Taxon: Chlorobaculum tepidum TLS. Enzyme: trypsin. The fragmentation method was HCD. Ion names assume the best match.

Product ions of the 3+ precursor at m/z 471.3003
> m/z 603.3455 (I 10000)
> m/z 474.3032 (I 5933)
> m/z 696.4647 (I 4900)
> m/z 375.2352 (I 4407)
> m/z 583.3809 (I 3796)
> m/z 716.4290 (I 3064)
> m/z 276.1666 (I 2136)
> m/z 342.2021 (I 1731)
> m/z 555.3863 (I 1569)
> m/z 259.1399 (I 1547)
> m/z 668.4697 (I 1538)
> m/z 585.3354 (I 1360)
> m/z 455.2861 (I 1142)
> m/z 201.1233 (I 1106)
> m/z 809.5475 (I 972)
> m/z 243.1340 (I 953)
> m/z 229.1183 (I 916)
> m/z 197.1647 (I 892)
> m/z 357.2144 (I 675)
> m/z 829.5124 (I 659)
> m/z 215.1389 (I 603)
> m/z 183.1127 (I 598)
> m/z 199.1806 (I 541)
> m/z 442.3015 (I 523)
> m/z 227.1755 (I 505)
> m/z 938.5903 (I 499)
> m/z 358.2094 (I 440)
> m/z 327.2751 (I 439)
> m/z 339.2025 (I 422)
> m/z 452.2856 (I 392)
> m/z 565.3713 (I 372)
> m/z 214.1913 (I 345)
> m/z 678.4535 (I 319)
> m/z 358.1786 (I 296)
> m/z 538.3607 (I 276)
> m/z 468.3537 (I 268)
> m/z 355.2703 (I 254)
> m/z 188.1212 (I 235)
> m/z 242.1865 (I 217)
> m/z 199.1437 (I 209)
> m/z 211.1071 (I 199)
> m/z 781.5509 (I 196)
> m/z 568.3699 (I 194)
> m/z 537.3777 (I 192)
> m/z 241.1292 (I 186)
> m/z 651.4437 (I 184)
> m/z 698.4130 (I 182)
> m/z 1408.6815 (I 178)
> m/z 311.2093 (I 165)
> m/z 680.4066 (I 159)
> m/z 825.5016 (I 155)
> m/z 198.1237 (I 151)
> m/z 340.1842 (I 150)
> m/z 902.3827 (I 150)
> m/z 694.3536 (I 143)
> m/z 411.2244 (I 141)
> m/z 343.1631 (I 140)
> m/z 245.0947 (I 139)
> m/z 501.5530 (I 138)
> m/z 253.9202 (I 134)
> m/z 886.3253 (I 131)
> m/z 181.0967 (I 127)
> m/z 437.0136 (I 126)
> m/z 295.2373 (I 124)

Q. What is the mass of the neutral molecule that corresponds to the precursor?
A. First m/z − 1.00728, then × 3: 1410.879 Da.

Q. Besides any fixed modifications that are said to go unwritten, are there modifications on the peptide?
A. No, none to report.

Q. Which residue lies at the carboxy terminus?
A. It is arginine (R).

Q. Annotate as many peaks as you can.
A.
| m/z | ion |
|---|---|
| 603.3455 | y5 |
| 474.3032 | y4 |
| 696.4647 | b6 |
| 375.2352 | y3 |
| 583.3809 | b5 |
| 716.4290 | y6 |
| 276.1666 | y2 |
| 342.2021 | int LDI |
| 555.3863 | a5 |
| 259.1399 | y2-NH3 |
| 668.4697 | a6 |
| 585.3354 | y5-H2O |
| 455.2861 | int LDIL |
| 201.1233 | int VT |
| 809.5475 | b7 |
| 243.1340 | int IE |
| 229.1183 | int LD |
| 357.2144 | b3 |
| 829.5124 | y7 |
| 215.1389 | int IE-CO |
| 183.1127 | int VT-H2O |
| 199.1806 | int IL-CO |
| 227.1755 | int IL |
| 938.5903 | b8 |
| 358.2094 | y3-NH3 |
| 339.2025 | b3-H2O |
| 452.2856 | b4-H2O |
| 565.3713 | b5-H2O |
| 214.1913 | a2 |
| 678.4535 | b6-H2O |
| 188.1212 | y3^2 |
| 242.1865 | b2 |
| 199.1437 | int VV |
| 781.5509 | a7 |
| 698.4130 | y6-H2O |
| 340.1842 | b3-NH3 |

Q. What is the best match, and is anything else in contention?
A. KLDILLIEVVTR
ID confidence: 0.99
Other contenders: none found

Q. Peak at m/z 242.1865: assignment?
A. m/z: 242.1865 | Ion: b2 | Description: the first 2 residues (KL), charge 1+

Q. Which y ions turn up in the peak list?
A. y2, y3, y4, y5, y6 and y7.

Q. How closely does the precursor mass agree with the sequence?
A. Computed m/z 471.3009, giving -1.4 ppm error.

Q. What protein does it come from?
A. Phosphoribosylaminoimidazole-succinocarboxamide synthase (purC, Q8KDT4), residues 83 to 94.